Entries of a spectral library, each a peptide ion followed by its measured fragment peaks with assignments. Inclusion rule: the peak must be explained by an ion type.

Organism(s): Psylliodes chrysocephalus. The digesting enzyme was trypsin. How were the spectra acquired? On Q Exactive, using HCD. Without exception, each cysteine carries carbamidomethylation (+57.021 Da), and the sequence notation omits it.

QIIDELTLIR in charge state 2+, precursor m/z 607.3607
84.045	6	immonium E-H2O
86.097	100	immonium L/I
101.071	6	a1
102.056	5	immonium E
175.119	23	y1
187.144	19	internal-LT-CO
197.129	24	internal-LT-H2O
201.124	7	internal-ID-CO
214.155	41	a2
215.139	10	internal-LT
224.139	14	b2-H2O
225.123	4	b2-NH3
229.117	12	internal-ID
242.150	17	b2
245.077	6	internal-DE
288.203	7	y2
358.164	5	internal-IDE
401.286	6	y3
453.235	5	b4-NH3
502.336	17	y4
598.355	52	prec-H2O(2+)
615.418	14	y5
744.463	17	y6
841.476	5	y7-H2O
859.489	39	y7
972.572	45	y8
Conf.: very strong

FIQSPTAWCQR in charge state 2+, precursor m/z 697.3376
101.071	25	immonium Q
120.081	52	immonium F
175.119	18	y1
188.103	10	internal-QS-CO
198.087	13	internal-QS-H2O
216.098	28	internal-QS
233.165	100	a2
242.149	12	internal-IQ
261.159	35	b2
303.175	4	y2
329.181	4	internal-IQS
389.218	24	b3
459.716	34	y7(2+)
463.208	32	y3
476.248	10	b4
558.256	28	y9-H2O(2+)
649.287	20	y4
688.339	9	prec-H2O(2+)
720.318	9	y5
821.368	8	y6
918.425	90	y7
1005.457	77	y8
1116.487	12	y9-NH3
1133.517	39	y9
Conf.: very strong

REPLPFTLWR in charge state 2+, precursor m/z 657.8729
112.087	9	immonium R-NH3
120.081	74	immonium F
157.109	23	y1-H2O
159.092	31	immonium W
175.119	69	y1
269.124	10	b2-NH3
286.151	40	b2
344.172	23	y2-NH3
496.289	11	b4
649.355	100	prec-NH3(2+)
819.451	16	y6
841.451	10	b7
954.541	21	b8
1029.585	48	y8
1112.625	11	a9
1140.621	17	b9
1158.627	19	y9
Conf.: very strong

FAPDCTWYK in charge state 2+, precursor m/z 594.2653
84.081	5	immonium K-NH3
120.081	80	immonium F
129.102	15	y1-H2O
130.086	9	y1-NH3
136.076	13	immonium Y
147.113	22	y1
191.118	57	a2
219.113	23	b2
310.175	8	y2
485.210	100	y7(2+)
496.249	5	y3
757.336	14	y5
872.362	20	y6
969.413	30	y7
Conf.: very strong

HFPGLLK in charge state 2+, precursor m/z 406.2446
70.066	6	immonium P
84.081	9	immonium K-NH3
86.097	100	immonium L/I
110.072	28	immonium H
120.081	6	immonium F
129.102	16	y1-H2O
130.086	14	y1-NH3
147.113	23	y1
199.180	11	internal-LL-CO
227.176	13	internal-LL
257.139	27	a2
260.196	9	y2
268.166	9	internal-PGL
285.134	30	b2
381.248	4	internal-PGLL
430.303	1	y4
439.207	4	b4
524.298	1	a5
527.355	13	y5
552.293	9	b5
665.382	1	b6
674.422	3	y6
Conf.: very strong